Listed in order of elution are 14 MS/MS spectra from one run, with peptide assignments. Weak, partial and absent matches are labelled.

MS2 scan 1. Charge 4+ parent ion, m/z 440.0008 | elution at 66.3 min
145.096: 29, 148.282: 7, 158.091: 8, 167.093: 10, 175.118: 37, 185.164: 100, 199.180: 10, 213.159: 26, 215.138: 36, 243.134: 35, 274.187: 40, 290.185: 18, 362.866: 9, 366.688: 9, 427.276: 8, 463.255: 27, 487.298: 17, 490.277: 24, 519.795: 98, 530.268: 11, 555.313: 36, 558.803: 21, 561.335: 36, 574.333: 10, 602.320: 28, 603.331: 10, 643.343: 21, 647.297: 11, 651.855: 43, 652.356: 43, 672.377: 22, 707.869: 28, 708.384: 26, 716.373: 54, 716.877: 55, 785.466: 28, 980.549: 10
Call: LVLEVSHH(+57.02)LGQNVVR [0.65]; else LVLEVSH(+57.02)HLGQNVVR [0.10]
Fragment assignments (best match): 158.091 is y1-NH3, 175.118 is y1, 185.164 is a2, 213.159 is b2, 215.138 is int(LE-CO), 243.134 is int(LE), 274.187 is y2, 487.298 is y4, 490.277 is y8^2, 558.803 is y9^2, 602.320 is y10^2, 643.343 is y11-NH3^2, 651.855 is y11^2, 652.356 is y11^2+i, 672.377 is y6, 707.869 is y12-NH3^2, 716.373 is y12^2, 716.877 is y12^2+i, 785.466 is y7

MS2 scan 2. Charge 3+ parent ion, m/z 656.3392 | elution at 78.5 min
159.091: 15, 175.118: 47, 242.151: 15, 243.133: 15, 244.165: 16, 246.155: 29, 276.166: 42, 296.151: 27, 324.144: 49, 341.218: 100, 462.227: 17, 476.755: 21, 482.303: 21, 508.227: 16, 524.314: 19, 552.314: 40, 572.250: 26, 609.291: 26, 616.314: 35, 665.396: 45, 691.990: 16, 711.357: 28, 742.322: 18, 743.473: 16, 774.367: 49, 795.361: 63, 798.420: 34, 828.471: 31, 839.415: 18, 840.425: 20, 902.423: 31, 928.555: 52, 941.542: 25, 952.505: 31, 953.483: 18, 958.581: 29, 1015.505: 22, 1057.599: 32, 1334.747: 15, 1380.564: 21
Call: QLH(+57.02)FQQILQGQTPDTR [0.60]; else (+57.02)-QLHFQQILQGQTPDTR [0.10]
Fragment assignments (best match): 175.118 is y1, 242.151 is b2, 276.166 is y2, 476.755 is b7^2, 711.357 is b5, 774.367 is y7, 839.415 is b6, 902.423 is y8, 952.505 is b7, 1015.505 is y9

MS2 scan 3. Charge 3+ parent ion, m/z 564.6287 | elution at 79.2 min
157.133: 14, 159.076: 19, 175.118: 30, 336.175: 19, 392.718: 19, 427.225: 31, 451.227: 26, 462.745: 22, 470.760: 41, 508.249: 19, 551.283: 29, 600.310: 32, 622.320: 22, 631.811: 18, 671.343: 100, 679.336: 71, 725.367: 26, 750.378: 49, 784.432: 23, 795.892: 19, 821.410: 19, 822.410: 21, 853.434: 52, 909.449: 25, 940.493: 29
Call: RN(+0.98)GASLAISAAGAFDAAK [0.85]
PTMs: deamidation on N2; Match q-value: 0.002
Fragment assignments: 159.076 is int(AS), 336.175 is b7^2, 392.718 is b8^2, 427.225 is b9-H2O^2, 462.745 is b10-H2O^2, 551.283 is y5, 600.310 is b6, 622.320 is y6, 671.343 is b7, 679.336 is y7, 750.378 is y8, 784.432 is b8, 821.410 is y9

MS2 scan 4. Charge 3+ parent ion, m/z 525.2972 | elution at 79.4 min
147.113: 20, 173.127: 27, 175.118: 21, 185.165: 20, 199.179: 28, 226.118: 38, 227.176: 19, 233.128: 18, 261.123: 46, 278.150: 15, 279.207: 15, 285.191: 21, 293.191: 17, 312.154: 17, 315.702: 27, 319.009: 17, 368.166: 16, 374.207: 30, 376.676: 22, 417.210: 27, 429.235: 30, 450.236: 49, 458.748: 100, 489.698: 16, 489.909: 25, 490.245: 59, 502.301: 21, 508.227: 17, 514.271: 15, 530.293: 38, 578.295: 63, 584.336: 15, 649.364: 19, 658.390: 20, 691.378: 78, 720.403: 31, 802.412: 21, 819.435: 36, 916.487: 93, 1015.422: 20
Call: (+57.02)-VKPYLPQIC(+57.02)GTIK [0.55]; else VK(+57.02)PYLPQIC(+57.02)GTIK [0.10]
Fragment assignments (best match): 147.113 is y1, 226.118 is int(PQ), 233.128 is int(PY-CO), 261.123 is int(PY), 285.191 is b2, 374.207 is int(PYL), 450.236 is y8-NH3^2, 458.748 is y8^2, 502.301 is int(KPYL), 578.295 is y5, 658.390 is b5, 691.378 is y6, 802.412 is y7-NH3, 819.435 is y7, 916.487 is y8

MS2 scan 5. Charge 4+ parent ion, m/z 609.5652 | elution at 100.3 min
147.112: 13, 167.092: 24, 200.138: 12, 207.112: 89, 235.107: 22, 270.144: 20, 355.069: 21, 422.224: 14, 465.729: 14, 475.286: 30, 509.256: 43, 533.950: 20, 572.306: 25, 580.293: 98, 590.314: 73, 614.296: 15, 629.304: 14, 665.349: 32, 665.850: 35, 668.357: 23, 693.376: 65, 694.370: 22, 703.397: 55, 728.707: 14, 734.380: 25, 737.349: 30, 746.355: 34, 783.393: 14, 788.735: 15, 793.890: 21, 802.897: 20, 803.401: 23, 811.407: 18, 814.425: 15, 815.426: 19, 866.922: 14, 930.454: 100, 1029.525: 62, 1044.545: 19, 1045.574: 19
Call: AYNIH(+57.02)TYAVHYTLQLDNTIK [0.35]; else AYNIHTYAVH(+57.02)YTLQLDNTIK [0.30]
Fragment assignments (best match): 147.112 is y1, 207.112 is a2, 235.107 is b2, 475.286 is y4, 572.306 is y5-H2O, 590.314 is y5, 614.296 is b10^2, 703.397 is y6, 734.380 is y18^3, 737.349 is b12-H2O^2, 746.355 is b12^2, 788.735 is y19^3, 793.890 is b13-H2O^2, 802.897 is b13^2, 803.401 is b13^2+i, 814.425 is y7-NH3, 866.922 is b14^2

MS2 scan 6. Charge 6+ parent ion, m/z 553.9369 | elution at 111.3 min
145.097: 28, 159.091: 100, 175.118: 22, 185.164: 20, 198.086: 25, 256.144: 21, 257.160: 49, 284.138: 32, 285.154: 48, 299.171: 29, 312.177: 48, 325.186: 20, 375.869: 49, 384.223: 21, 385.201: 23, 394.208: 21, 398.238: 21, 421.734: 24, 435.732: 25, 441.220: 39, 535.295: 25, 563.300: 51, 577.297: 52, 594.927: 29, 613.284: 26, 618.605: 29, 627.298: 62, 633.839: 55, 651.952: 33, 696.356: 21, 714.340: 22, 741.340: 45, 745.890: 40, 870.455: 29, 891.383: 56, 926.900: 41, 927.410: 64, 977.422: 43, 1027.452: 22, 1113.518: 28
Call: (+57.02)-IQVHPTHPWLVTADDSDHVSVWNWEHR [0.70]
Fragment assignments: 159.091 is immonium W, 175.118 is y1, 256.144 is int(PW-CO), 284.138 is int(PW), 299.171 is b2, 312.177 is y2, 385.201 is b9^3, 398.238 is b3, 435.732 is b7^2, 441.220 is y3, 535.295 is b4, 577.297 is b9^2, 627.298 is y4, 633.839 is b10^2, 651.952 is y16^3, 741.340 is y5, 870.455 is b7, 891.383 is y14^2, 926.900 is y15^2, 927.410 is y15^2+i, 977.422 is y16^2, 1113.518 is y8

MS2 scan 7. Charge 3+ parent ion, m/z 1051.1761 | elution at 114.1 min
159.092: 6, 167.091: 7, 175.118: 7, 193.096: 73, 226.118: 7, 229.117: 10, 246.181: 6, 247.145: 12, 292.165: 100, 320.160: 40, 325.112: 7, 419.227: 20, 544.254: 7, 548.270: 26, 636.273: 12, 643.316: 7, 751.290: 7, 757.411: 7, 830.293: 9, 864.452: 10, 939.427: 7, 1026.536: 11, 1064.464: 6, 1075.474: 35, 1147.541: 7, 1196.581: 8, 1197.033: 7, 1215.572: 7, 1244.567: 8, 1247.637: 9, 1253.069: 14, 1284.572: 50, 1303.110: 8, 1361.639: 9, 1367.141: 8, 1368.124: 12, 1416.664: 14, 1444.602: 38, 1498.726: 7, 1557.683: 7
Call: (+57.02)-YVVEVLTDAQVYSEHASKPNIDC(+57.02)DDVK [0.30]
Fragment assignments: 193.096 is a1, 229.117 is int(VE), 246.181 is y2, 292.165 is a2, 320.160 is b2, 419.227 is b3, 548.270 is b4, 636.273 is y5, 751.290 is y6, 939.427 is y16^2, 1075.474 is y9, 1244.567 is y22-NH3^2, 1253.069 is y22^2, 1361.639 is y12, 1367.141 is y24^2, 1416.664 is y25^2

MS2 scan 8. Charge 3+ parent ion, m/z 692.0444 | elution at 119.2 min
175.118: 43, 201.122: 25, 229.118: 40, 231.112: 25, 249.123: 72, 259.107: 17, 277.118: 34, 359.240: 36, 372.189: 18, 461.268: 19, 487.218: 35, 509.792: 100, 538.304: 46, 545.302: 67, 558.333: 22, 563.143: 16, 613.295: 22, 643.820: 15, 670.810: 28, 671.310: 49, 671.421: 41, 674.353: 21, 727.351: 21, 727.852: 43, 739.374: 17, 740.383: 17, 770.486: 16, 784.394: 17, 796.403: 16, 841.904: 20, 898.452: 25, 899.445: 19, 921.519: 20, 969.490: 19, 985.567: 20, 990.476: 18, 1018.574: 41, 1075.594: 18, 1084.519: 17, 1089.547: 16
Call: NC(+57.02)RPTIFTVNTVLAAQLR [0.90]
PTMs: carbamidomethylation on C2; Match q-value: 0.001; Peptide ends: one end was not made by the enzyme
Fragment assignments: 175.118 is y1, 558.333 is y5, 643.820 is b11-H2O^2, 671.421 is y6, 770.486 is y7, 985.567 is y9, 990.476 is b8, 1089.547 is b9

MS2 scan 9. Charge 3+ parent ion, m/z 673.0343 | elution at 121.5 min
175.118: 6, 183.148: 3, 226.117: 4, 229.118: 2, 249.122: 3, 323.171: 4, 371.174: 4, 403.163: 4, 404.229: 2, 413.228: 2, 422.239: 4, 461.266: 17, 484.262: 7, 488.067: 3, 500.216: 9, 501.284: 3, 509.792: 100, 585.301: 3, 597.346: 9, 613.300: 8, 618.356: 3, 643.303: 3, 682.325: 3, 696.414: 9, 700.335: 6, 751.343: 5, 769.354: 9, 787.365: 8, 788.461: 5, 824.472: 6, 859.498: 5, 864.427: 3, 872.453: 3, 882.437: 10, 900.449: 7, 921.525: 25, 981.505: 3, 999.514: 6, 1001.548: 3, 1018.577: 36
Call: PLC(+57.02)ELSSLVPPQVLATHR [0.99]
PTMs: carbamidomethylation on C3; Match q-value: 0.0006
Fragment assignments: 175.118 is y1, 183.148 is a2, 226.117 is int(PQ), 323.171 is int(PPQ), 371.174 is b3, 403.163 is int(LC(+57.02)E), 404.229 is y7-NH3^2, 413.228 is y3, 422.239 is int(VPPQ), 461.266 is y8^2, 484.262 is y4, 500.216 is b4, 501.284 is y9-NH3^2, 509.792 is y9^2, 597.346 is y5, 613.300 is b5, 682.325 is b6-H2O, 696.414 is y6, 700.335 is b6, 769.354 is b7-H2O, 787.365 is b7, 824.472 is y7, 872.453 is a8, 882.437 is b8-H2O, 900.449 is b8, 921.525 is y8, 981.505 is b9-H2O, 999.514 is b9, 1001.548 is y9-NH3, 1018.577 is y9

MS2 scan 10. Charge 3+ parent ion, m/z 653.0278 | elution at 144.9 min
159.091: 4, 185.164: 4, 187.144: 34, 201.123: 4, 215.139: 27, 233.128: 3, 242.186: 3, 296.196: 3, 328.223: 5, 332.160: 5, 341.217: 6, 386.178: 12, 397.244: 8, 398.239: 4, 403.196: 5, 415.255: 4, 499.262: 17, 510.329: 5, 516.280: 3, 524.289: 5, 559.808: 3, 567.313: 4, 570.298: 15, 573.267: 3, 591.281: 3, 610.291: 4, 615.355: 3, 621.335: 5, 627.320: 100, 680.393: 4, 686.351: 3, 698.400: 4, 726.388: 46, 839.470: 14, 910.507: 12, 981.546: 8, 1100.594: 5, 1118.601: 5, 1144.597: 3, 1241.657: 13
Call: TILSISTPYAALVGALND(-18.01)R [0.85]
PTMs: dehydration on D18; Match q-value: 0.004
Fragment assignments: 187.144 is a2, 201.123 is int(LS), 215.139 is b2, 328.223 is b3, 332.160 is int(PYA), 341.217 is int(ALVG), 386.178 is y3, 397.244 is b4-H2O, 403.196 is int(PYAA), 415.255 is b4, 499.262 is y4, 510.329 is b5-H2O, 516.280 is int(PYAAL), 570.298 is y5, 610.291 is y6-NH3, 621.335 is y12^2, 627.320 is y6, 698.400 is b7-H2O, 726.388 is y7, 839.470 is y8, 910.507 is y9, 981.546 is y10, 1100.594 is b11-H2O, 1118.601 is b11, 1144.597 is y11, 1241.657 is y12

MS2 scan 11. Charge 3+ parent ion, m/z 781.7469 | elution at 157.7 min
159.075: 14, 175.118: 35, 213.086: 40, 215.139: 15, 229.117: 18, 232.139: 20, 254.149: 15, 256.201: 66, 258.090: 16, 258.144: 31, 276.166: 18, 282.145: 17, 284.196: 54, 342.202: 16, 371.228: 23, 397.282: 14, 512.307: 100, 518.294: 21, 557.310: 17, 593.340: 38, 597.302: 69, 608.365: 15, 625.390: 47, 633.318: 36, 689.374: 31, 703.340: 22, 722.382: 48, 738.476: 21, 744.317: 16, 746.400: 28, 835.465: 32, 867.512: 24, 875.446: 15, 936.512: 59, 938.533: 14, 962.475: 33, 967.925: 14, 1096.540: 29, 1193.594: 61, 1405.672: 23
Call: (+57.02)-LLLDLLEAPDPC(+57.02)TLETFLGR [0.70]
Fragment assignments: 175.118 is y1, 213.086 is int(PD), 215.139 is int(TL), 229.117 is int(LD), 232.139 is y2, 256.201 is a2, 258.090 is int(PC(+57.02)), 284.196 is b2, 342.202 is int(LLD), 397.282 is b3, 512.307 is b4, 593.340 is y5, 597.302 is y10^2, 625.390 is b5, 703.340 is y12^2, 722.382 is y6, 738.476 is b6, 835.465 is y7, 867.512 is b7, 936.512 is y8, 1096.540 is y9, 1193.594 is y10, 1405.672 is y12

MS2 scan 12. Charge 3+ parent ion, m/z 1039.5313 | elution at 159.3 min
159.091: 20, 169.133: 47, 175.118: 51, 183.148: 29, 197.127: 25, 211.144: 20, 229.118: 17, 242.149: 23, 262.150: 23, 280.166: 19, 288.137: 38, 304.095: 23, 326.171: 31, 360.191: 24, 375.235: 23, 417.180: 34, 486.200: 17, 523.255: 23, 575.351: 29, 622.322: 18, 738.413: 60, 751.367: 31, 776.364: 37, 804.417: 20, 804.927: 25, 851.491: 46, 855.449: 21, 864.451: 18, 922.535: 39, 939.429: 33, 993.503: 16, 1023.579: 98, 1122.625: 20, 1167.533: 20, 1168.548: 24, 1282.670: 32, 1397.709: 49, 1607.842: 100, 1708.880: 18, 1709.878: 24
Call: (+43.01)-LMEPVYYVEIQTPIDC(+57.02)VTAIYTVLSR [0.75]
Fragment assignments: 169.133 is int(PV-CO), 175.118 is y1, 183.148 is int(PI-CO), 197.127 is int(PV), 211.144 is int(PI), 229.118 is int(VE), 242.149 is int(IQ), 262.150 is y2, 288.137 is b2, 326.171 is int(EPV), 360.191 is int(PVY), 375.235 is y3, 417.180 is b3, 486.200 is int(PIDC(+57.02)), 523.255 is int(PVYY), 575.351 is y5, 622.322 is int(PVYYV), 738.413 is y6, 751.367 is int(PVYYVE), 776.364 is b6, 804.417 is y14^2, 851.491 is y7, 922.535 is y8, 939.429 is b7, 1023.579 is y9, 1167.533 is b9, 1282.670 is y11, 1397.709 is y12, 1607.842 is y14, 1708.880 is y15, 1709.878 is y15+i

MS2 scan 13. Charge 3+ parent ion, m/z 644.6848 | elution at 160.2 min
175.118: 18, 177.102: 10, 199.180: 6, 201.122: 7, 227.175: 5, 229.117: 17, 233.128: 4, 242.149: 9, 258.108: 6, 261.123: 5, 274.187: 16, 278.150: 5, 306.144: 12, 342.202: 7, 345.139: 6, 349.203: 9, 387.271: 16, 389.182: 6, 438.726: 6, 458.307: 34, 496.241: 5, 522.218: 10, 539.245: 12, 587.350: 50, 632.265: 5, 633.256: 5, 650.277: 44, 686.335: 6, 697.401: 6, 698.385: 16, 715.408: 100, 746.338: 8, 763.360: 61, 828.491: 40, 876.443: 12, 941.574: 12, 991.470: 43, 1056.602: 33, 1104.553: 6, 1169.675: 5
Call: (+57.02)-FTTDQLLDLLQEAIVR [0.55]
Fragment assignments: 175.118 is y1, 177.102 is a1, 199.180 is int(LL-CO), 201.122 is int(LD-CO), 227.175 is int(LL), 229.117 is int(LD), 242.149 is int(QL), 258.108 is int(QE), 274.187 is y2, 278.150 is a2, 306.144 is b2, 342.202 is int(LLD), 345.139 is int(TDQ), 349.203 is y6-H2O^2, 387.271 is y3, 389.182 is b3-H2O, 458.307 is y4, 522.218 is b4, 587.350 is y5, 632.265 is b5-H2O, 633.256 is b5-NH3, 650.277 is b5, 697.401 is y6-H2O, 698.385 is y6-NH3, 715.408 is y6, 746.338 is b6-NH3, 763.360 is b6, 828.491 is y7, 876.443 is b7, 941.574 is y8, 991.470 is b8, 1056.602 is y9, 1104.553 is b9, 1169.675 is y10

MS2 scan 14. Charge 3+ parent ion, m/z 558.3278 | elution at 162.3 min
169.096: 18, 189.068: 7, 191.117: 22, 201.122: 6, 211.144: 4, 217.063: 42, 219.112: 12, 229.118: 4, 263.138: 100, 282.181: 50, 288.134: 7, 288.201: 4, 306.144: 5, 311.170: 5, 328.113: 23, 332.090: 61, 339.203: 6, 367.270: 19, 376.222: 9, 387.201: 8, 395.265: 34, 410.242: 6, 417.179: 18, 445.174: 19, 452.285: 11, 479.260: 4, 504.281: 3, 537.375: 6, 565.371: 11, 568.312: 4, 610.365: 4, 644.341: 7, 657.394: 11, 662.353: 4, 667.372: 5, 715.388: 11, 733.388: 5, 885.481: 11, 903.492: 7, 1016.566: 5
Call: AFSVVASALGIPALLPF [0.99]
PTMs: none; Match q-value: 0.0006; Peptide ends: one end was not made by the enzyme
Fragment assignments: 191.117 is a2, 219.112 is b2, 263.138 is y2, 282.181 is int(IPA), 288.134 is b3-H2O, 306.144 is b3, 339.203 is int(GIPA), 376.222 is y3, 387.201 is b4-H2O, 395.265 is int(IPAL), 504.281 is b5, 644.341 is b7-H2O, 657.394 is y6, 662.353 is b7, 733.388 is b8, 885.481 is b10-H2O, 903.492 is b10, 1016.566 is b11

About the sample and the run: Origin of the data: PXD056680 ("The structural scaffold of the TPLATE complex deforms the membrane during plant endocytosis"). The specimen is from Arabidopsis thaliana. Digestion protease: trypsin.